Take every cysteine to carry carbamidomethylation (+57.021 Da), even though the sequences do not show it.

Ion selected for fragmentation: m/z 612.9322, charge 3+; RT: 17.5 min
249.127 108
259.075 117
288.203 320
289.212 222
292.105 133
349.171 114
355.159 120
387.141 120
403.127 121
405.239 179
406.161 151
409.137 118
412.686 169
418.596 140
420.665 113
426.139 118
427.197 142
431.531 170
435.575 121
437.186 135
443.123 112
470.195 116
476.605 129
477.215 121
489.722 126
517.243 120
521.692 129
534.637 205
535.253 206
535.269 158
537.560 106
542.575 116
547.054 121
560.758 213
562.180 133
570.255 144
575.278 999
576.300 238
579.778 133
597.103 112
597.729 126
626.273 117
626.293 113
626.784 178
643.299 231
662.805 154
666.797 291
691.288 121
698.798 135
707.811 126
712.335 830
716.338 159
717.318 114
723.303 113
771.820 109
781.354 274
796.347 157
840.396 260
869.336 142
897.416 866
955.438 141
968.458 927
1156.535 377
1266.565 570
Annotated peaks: y2 288.203 | b3 406.161 | y10^2+ 535.253 | y11-NH3^2+ 570.255 | y5 575.278 | y13-NH3^2+ 707.811 | y6 712.335 | y7 840.396 | b7 869.336 | y8 897.416 | y9 968.458 | y11 1156.535
Assignment: FEEM[+15.9949]QSTAGQHGDDLR (99%)
Mods: oxidation on M4
Molecular formula: C74H113N23O30S
Calculated monoisotopic mass: 1835.7744 Da
Mass error: +0.2 ppm
Cleavages seen: 9 of 15
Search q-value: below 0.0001
Precursor neutral mass: 1835.775 Da
Order not shown by the fragments: F1-E3, M4-Q5, G12-D14, L15-R16

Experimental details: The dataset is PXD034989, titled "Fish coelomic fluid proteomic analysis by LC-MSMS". The peptides result from digestion with trypsin. The experiment used timsTOF Pro as its mass spectrometer.